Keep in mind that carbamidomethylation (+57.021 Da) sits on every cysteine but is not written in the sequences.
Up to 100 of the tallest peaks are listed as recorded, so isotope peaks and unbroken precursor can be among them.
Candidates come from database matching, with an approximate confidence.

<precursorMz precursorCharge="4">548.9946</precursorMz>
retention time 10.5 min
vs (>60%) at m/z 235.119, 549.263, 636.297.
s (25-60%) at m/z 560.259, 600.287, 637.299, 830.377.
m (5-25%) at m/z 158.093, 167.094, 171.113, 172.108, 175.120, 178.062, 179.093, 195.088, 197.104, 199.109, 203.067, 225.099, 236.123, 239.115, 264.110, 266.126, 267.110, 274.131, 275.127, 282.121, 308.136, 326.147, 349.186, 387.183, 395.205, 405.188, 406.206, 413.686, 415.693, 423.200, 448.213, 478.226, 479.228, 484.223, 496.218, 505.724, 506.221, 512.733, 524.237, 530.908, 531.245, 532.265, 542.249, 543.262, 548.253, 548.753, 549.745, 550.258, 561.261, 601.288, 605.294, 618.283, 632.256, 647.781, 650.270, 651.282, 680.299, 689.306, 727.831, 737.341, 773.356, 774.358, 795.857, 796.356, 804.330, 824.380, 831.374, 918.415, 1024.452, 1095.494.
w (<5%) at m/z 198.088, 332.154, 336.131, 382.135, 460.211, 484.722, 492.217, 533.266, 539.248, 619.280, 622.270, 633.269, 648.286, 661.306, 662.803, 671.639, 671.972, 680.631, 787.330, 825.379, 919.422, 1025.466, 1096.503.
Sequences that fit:
1. HPTSHHEDR(+0.98)AGHGHSAESSR | strong
Mods: citrullination on R9 | Formula: C87H129N35O33 | Mass error: +0.0 ppm | Backbone bonds with an ion: 13 of 19 | Order not fixed by the main ion series: H1-P2, T3-S4, H6-E7, D8-R9, S15-A16
Peak assignments:
y1-NH3	158.093
int(GH-CO)	167.094
int(PT-CO)	171.113
y1	175.120
int(GH)	195.088
int(SH-CO)	197.104
int(PT)	199.109
int(SH)	225.099
b2	235.119
b2 iso1	236.123
int(HE-CO)	239.115
int(GHS-H2O)	264.110
int(AGH)	266.126
int(HE)	267.110
int(HH)	275.127
int(GHS)	282.121
int(TSH-H2O)	308.136
int(TSH)	326.147
y3-NH3	332.154
y3	349.186
int(HED)	382.135
y7(2+)	387.183
a4	395.205
b4-H2O	405.188
b7(2+)	413.686
y8(2+)	415.693
b4	423.200
y4-H2O	460.211
y4	478.226
y4 iso1	479.228
y9(2+)	484.223
y9(2+) iso1	484.722
y10(2+)	512.733
a5	532.265
a5 iso1	533.266
y11-H2O(2+)	539.248
b5-H2O	542.249
b5	560.259
b5 iso1	561.261
y6-H2O	618.283
y6	636.297
y6 iso1	637.299
int(PTSHHE)	689.306
y7	773.356
y7 iso1	774.358
y8	830.377
y8 iso1	831.374
y10	1024.452
y11	1095.494
y11 iso1	1096.503

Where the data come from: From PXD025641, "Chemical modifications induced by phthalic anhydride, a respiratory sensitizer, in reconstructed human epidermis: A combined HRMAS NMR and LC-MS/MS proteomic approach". Sample: Homo sapiens. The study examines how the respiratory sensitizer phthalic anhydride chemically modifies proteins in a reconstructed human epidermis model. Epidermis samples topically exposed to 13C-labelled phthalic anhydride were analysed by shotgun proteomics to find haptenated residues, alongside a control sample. The sample: material: reconstructed human epidermis; treatment: phthalic anhydride (13C). Cleavage enzyme: trypsin. Instrument of acquisition: Q Exactive HF.